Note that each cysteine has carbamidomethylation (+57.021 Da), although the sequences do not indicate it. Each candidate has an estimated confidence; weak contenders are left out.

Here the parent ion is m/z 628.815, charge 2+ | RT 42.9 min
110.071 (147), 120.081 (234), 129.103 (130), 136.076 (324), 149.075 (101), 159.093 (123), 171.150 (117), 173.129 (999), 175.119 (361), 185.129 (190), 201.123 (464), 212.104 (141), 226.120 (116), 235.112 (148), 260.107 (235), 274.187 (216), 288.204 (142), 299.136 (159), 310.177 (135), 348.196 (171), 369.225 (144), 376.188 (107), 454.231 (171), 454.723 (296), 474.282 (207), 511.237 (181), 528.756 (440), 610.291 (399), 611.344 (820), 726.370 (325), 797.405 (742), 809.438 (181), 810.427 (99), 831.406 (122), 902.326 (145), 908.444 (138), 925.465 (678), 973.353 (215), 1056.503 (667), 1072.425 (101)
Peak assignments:
H immonium: 110.071
W immonium: 159.093
a2: 173.129
y1: 175.119
b2: 201.123
internal MQ: 260.107
y2: 288.204
y7-H2O 2+: 454.231
y7-NH3 2+: 454.723
y3: 474.282
y8 2+: 528.756
y4: 611.344
y5: 726.370
y6: 797.405
y7-NH3: 908.444
y7: 925.465
y8: 1056.503
Candidates, best first: {"SLMQADHWLR": "99%"}
Calculated monoisotopic mass: 1255.6132 Da; Backbone bonds with an ion: 8 of 9; Protein's organism: Homo sapiens; Residues the ladder does not order: S1-L2

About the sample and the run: Origin (species): Homo sapiens. Frag. method: HCD.